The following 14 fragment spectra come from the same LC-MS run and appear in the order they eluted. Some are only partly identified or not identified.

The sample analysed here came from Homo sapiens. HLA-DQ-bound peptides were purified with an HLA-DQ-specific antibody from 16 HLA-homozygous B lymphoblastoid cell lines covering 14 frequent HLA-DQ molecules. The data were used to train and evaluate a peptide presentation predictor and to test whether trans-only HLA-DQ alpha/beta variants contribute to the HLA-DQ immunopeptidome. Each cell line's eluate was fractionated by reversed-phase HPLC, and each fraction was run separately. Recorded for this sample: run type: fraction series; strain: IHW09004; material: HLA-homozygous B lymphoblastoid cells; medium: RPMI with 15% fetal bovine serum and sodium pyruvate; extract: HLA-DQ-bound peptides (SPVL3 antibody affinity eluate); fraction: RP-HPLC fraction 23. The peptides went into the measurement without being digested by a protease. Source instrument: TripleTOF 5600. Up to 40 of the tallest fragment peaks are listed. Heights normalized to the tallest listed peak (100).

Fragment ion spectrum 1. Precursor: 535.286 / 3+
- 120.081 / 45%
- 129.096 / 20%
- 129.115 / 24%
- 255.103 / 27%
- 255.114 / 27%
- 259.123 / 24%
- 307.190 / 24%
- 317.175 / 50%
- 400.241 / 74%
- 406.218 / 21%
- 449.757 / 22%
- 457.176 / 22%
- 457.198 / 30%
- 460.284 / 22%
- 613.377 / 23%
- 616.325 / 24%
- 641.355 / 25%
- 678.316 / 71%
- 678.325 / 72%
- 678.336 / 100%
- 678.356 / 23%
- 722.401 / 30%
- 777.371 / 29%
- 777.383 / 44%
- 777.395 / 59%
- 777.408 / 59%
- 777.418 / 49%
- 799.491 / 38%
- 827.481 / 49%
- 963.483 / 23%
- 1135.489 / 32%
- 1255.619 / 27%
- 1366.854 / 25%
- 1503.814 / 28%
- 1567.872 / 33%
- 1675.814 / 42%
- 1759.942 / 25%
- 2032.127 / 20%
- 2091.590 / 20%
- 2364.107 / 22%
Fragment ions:
* 400.241 = b3
* 678.325 = y6
* 777.395 = y7
* 827.481 = b7
* 255.114 = b2-NH3
* 641.355 = b6
* 129.115 = imm. R
* 613.377 = a6
* 963.483 = y8
* 460.284 = y4
Top hit: DRKLGAWVCDRLAT
Confidence: 90%
Mods: none | Formula: C69H114N22O20S | Source protein: Low affinity immunoglobulin epsilon Fc receptor (FCER2, P06734) | Location: 274-287

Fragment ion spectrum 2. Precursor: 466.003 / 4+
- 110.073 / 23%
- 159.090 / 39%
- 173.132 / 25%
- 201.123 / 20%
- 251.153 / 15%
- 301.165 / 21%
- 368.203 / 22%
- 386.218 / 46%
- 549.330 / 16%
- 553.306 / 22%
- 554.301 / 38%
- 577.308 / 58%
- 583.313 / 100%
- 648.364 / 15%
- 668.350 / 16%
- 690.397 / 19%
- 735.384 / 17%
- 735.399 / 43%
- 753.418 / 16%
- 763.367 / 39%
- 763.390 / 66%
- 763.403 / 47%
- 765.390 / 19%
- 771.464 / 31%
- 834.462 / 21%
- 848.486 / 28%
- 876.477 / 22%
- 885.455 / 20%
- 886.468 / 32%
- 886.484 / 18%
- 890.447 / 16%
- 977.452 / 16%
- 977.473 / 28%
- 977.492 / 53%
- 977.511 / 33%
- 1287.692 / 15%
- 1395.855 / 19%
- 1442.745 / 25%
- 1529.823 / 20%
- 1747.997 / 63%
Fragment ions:
* 583.313 = y15+++
* 577.308 = y10-H2O++
* 159.090 = imm. W
* 554.301 = y14+++
* 886.468 = y8
* 848.486 = a7
* 173.132 = a2
* 110.073 = imm. H
* 876.477 = b7
* 301.165 = int(SGR)
* 201.123 = b2
* 690.397 = b6
* 251.153 = int(LH)
* 1287.692 = b11-H2O
Top hit: LSGRLYWVDSKLHSIS
Confidence: 90%
Mods: none | Formula: C85H133N23O24 | Source protein: Low-density lipoprotein receptor (LDLR, P01130) | Location: 571-586

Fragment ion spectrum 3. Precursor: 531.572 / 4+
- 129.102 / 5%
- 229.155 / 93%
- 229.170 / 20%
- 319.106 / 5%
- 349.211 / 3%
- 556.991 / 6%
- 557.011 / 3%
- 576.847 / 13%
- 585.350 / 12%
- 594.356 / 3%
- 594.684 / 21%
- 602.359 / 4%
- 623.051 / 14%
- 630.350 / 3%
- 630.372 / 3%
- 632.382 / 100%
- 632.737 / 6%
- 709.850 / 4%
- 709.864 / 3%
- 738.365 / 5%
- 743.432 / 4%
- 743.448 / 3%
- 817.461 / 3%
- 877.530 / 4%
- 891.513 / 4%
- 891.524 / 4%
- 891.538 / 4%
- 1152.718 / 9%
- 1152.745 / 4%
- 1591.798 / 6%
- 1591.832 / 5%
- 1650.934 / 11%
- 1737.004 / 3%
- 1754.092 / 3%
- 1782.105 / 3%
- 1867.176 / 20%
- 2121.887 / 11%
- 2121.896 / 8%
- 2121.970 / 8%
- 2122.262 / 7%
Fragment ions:
* 632.382 = b17+++
* 229.155 = y2
* 594.684 = b16+++
* 576.847 = b10++
* 1650.934 = b15-H2O
* 556.991 = b15+++
* 891.524 = b16++
Top hit: SPRRKLISVDSRSVSLLPL
Confidence: 60%
Other contenders: anything else, probability 40%

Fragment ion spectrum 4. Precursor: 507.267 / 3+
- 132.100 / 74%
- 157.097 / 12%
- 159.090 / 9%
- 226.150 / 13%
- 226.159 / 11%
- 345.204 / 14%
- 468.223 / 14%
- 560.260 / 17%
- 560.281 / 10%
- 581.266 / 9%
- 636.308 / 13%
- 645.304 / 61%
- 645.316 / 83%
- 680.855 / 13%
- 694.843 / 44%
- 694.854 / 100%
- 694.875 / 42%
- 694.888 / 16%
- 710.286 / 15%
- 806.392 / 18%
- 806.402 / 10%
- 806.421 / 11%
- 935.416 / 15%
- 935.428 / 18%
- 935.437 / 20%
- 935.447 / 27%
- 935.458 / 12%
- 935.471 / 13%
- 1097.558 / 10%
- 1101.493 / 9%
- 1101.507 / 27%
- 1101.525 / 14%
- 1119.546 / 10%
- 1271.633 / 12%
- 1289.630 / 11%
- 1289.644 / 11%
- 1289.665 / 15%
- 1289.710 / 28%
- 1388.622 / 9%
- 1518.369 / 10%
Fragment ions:
* 694.854 = b13++
* 645.316 = b12++
* 132.100 = y1
* 1101.507 = b10-H2O
* 935.437 = b8
* 806.392 = b7
* 560.260 = b10++
* 345.204 = b3-H2O
* 468.223 = b8++
* 636.308 = b12-H2O++
* 1271.633 = b12-H2O
* 157.097 = int(GV)
* 1289.630 = b12
* 226.159 = b2
* 1119.546 = b10
* 159.090 = imm. W
Top hit: KPHGAWEEPSLGVL
Confidence: 90%
Mods: none | Formula: C70H106N18O20 | Source protein: B-cell receptor CD22 (CD22, P20273) | Location: 457-470

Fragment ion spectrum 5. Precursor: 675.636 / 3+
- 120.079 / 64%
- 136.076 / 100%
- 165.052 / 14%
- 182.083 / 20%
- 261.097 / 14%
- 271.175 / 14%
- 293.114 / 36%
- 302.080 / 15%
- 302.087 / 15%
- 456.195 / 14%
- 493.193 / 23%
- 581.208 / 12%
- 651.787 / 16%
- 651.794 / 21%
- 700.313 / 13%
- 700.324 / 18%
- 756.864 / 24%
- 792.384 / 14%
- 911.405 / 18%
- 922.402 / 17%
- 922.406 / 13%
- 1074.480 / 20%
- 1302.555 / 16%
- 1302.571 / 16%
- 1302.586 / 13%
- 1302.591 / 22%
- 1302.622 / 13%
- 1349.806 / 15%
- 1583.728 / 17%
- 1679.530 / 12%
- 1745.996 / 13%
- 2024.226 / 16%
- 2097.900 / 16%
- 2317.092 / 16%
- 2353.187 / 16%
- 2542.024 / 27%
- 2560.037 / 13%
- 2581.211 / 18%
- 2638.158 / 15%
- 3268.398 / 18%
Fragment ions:
* 136.076 = imm. Y
* 293.114 = y2-H2O
* 756.864 = b14++
* 493.193 = int(EEAY)
* 182.083 = y1
* 1074.480 = b10
* 911.405 = b9
* 1583.728 = b15
* 1302.571 = b12
* 651.787 = b12++
* 792.384 = b15++
* 456.195 = b9++
* 922.406 = b17++
* 700.313 = b13++
Top hit: GSRHGSEEAYIDPIAMEY
Confidence: 90%
Mods: none | Formula: C87H129N23O31S | Source protein: Linker for activation of T-cells family member 2 (LAT2, Q9GZY6) | Location: 101-118

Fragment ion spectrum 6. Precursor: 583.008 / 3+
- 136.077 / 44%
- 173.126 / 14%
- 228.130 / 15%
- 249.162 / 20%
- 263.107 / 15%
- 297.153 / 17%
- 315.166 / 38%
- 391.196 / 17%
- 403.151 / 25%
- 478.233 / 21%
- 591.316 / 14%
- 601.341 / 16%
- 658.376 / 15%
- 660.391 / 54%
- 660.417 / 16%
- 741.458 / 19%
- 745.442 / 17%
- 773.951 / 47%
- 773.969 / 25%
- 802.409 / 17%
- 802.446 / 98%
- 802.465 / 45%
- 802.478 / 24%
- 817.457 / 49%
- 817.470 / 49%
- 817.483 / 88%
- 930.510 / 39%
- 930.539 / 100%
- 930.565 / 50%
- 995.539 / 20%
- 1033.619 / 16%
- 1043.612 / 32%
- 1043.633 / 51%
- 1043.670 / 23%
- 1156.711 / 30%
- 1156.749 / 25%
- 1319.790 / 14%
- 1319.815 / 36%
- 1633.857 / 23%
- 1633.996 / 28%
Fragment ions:
* 930.539 = y9
* 802.446 = y8
* 817.483 = b7
* 660.391 = y12++
* 817.470 = y15++
* 773.951 = y14++
* 136.077 = imm. Y
* 315.166 = b3
* 1043.612 = y10
* 1156.711 = y11
* 478.233 = int(SNIY)
* 297.153 = b3-H2O
* 391.196 = int(NIY)
* 1319.790 = y12
* 591.316 = b5
* 173.126 = a2
Top hit: ISNIYLIKGSALRGEL
Confidence: 99%
Mods: none | Formula: C79H135N21O23 | Source protein: Procollagen-lysine,2-oxoglutarate 5-dioxygenase 1 (PLOD1, Q02809) | Location: 451-466

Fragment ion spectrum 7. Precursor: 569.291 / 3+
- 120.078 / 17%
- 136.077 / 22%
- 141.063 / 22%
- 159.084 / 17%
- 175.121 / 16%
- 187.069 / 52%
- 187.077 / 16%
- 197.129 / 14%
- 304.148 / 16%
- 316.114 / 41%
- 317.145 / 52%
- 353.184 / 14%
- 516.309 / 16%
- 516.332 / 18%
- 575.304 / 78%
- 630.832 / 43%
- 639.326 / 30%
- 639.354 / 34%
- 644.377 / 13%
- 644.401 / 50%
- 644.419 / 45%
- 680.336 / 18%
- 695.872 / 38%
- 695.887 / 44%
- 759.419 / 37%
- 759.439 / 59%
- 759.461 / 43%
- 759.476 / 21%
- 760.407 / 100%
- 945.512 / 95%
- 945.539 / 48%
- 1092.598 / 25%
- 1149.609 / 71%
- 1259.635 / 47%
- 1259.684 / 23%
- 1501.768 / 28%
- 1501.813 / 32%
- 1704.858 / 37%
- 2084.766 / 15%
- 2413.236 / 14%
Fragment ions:
* 760.407 = y12++
* 945.512 = y7
* 575.304 = y9++
* 1149.609 = y9
* 759.439 = y6
* 187.069 = b2
* 644.401 = y5
* 1259.635 = y10-H2O
* 630.832 = y10-NH3++
* 316.114 = b3
* 695.872 = y11++
* 639.326 = y10++
* 1501.768 = y12-H2O
* 1092.598 = y8
* 120.078 = imm. F
* 175.121 = y1
* 516.309 = y4
Top hit: GEELQGFWDKEVLR
Confidence: 99%
Mods: none | Formula: C77H116N20O24 | Source protein: ATP-binding cassette sub-family C member 4 (ABCC4, O15439) | Location: 57-70

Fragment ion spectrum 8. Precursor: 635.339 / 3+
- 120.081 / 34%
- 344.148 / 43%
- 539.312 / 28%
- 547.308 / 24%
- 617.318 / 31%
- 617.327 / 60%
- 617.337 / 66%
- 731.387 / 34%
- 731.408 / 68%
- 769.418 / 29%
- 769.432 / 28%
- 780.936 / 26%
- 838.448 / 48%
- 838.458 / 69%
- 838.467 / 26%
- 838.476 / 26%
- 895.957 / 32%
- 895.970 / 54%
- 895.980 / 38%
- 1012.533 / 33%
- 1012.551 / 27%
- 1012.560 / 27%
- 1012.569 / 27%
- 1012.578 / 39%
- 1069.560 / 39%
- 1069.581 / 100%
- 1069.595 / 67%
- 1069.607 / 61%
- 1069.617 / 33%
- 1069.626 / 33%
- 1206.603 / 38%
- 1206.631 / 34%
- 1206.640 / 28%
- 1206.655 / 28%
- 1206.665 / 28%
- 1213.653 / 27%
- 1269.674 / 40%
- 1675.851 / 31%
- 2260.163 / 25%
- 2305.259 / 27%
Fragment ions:
* 1069.581 = y9
* 731.408 = y13++
* 838.448 = y15++
* 344.148 = b3
* 895.957 = y16++
* 1206.640 = y10
* 1012.560 = y8
* 780.936 = y14++
Top hit: LDDVAALHGPVVRQLWD
Confidence: 90%
Mods: none | Formula: C86H134N24O25 | Source protein: L-amino-acid oxidase (IL4I1, Q96RQ9) | Location: 420-436

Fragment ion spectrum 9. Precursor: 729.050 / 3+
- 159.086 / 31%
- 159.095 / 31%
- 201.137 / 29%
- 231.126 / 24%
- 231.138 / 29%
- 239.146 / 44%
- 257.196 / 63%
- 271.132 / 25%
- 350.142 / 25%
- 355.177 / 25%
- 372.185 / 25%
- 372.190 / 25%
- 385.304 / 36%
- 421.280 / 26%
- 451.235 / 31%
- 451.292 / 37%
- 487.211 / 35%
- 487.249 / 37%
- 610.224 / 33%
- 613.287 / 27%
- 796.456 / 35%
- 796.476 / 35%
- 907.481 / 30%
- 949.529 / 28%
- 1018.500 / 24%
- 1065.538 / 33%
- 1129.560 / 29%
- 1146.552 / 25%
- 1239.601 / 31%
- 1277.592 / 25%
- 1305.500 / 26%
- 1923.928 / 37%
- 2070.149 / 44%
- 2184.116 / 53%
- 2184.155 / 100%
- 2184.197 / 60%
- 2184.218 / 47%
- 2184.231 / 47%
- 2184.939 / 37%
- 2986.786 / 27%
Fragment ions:
* 2070.149 = y18
* 796.456 = y8
* 159.095 = imm. W
* 907.481 = y16++
* 949.529 = b16++
* 372.190 = b3
* 355.177 = b3-NH3
Top hit: DKQEFQDAWKLPKIAVDGP
Confidence: 60%
Other contenders: anything else, probability 40%

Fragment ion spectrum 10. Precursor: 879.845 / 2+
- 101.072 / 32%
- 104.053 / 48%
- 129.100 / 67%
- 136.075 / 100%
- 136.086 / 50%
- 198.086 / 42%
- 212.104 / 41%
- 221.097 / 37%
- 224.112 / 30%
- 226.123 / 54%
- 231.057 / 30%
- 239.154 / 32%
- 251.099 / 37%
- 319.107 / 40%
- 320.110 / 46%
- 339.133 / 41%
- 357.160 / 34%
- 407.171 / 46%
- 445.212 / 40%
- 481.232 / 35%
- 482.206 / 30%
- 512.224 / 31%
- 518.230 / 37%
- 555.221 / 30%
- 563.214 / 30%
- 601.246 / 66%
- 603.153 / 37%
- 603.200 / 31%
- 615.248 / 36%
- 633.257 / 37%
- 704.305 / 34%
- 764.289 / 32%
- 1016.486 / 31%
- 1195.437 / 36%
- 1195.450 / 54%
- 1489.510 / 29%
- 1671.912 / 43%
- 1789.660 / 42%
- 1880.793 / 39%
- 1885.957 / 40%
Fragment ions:
* 104.053 = imm. M
* 633.257 = b5
* 221.097 = y2
* 615.248 = b5-H2O
* 1195.437 = b10
* 357.160 = b3-H2O
* 764.289 = b6
Top hit: DMKEEMMNDAIDDAM
Confidence: 90%
Mods: none | Formula: C68H111N17O29S4 | Source protein: Charged multivesicular body protein 2a (CHMP2A, O43633) | Location: 137-151

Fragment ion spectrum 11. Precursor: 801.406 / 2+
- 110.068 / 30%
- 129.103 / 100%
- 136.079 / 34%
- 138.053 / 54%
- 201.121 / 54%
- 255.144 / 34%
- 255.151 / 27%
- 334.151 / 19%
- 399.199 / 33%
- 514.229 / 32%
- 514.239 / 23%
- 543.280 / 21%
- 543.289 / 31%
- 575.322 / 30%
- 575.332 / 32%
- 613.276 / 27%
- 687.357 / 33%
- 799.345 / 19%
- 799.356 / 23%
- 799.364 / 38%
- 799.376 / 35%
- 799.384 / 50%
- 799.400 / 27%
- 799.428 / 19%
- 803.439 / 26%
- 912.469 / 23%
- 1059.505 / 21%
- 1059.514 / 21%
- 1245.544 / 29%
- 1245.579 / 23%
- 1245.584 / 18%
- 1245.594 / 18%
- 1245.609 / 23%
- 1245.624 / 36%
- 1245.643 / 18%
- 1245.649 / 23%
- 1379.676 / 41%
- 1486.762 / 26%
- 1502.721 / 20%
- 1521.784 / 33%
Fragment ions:
* 201.121 = a2
* 799.376 = y7
* 255.144 = y2
* 687.357 = y12++
* 399.199 = y4
* 514.229 = y5
* 613.276 = y6
* 1486.762 = y13
* 803.439 = b7
* 912.469 = y8
* 1059.514 = y9
* 543.280 = b5
* 1245.594 = y11
Top hit: DLKGEFIWVDGSHV
Confidence: 99%
Mods: none | Formula: C74H108N18O22 | Source protein: Low affinity immunoglobulin epsilon Fc receptor (FCER2, P06734) | Location: 227-240

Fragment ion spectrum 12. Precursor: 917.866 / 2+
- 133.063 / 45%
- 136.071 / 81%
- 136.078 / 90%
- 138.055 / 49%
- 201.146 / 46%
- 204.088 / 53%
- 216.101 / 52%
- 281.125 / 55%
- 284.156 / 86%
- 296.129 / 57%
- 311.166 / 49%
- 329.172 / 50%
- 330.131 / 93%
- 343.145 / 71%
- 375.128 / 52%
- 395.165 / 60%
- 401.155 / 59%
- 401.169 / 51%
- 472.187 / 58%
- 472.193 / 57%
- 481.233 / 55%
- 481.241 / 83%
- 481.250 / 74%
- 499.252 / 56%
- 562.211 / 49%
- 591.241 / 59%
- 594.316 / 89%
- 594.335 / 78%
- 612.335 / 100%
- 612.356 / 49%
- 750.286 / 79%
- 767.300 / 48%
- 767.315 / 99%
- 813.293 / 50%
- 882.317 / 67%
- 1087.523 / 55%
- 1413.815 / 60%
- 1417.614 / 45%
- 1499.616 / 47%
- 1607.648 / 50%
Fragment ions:
* 330.131 = b3
* 136.078 = imm. Y
* 750.286 = y6-NH3
* 882.317 = y7
* 296.129 = y2
* 767.300 = y6
* 133.063 = y1
Top hit: AEELESYMDPMNEYN
Confidence: 90%
Mods: none | Formula: C77H111N17O31S2 | Source protein: 45 kDa calcium-binding protein (SDF4, Q9BRK5) | Location: 300-314

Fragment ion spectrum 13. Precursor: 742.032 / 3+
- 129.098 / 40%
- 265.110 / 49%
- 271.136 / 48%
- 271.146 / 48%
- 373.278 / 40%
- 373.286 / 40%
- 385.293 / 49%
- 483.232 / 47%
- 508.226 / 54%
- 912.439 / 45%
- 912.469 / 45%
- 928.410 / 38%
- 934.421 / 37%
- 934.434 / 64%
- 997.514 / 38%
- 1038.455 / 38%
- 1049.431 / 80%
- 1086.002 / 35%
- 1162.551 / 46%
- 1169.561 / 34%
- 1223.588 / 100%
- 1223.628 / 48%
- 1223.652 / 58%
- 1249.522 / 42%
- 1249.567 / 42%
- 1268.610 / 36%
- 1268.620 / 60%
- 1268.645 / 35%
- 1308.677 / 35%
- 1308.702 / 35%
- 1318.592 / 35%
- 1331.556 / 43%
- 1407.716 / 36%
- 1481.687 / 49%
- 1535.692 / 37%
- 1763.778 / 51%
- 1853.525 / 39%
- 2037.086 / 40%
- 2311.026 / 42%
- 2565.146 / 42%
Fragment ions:
* 1049.431 = b9
* 1162.551 = b10
* 912.469 = y18++
* 1249.567 = b11
* 997.514 = y20-H2O++
* 934.421 = b8
* 1318.592 = b12-H2O
Top hit: DPSTLEQYDLSSLAKSEGGLGG
Confidence: 60%
Other contenders: anything else, probability 40%

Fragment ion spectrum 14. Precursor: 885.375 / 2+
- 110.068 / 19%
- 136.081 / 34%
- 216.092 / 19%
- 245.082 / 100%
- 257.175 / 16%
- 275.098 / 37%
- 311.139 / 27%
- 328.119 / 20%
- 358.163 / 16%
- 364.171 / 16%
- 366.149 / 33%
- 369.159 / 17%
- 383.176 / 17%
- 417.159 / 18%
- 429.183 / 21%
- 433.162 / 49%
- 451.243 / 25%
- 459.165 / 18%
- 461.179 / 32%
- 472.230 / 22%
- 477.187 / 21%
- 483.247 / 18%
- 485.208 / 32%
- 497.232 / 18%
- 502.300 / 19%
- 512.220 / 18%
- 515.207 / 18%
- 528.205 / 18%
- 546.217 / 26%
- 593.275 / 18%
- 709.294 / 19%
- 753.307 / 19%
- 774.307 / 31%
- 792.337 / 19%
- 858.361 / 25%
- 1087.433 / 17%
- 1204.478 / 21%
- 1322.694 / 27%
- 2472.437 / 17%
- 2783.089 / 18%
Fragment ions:
* 245.082 = y2-H2O
* 774.307 = b7
* 1204.478 = b11-H2O
* 477.187 = y4
* 512.220 = b5-H2O
* 417.159 = b4
* 459.165 = y4-H2O
* 358.163 = int(DLE)
Top hit: TEADLEDFTEAAVDED
Confidence: 60%
Other contenders: anything else, probability 40%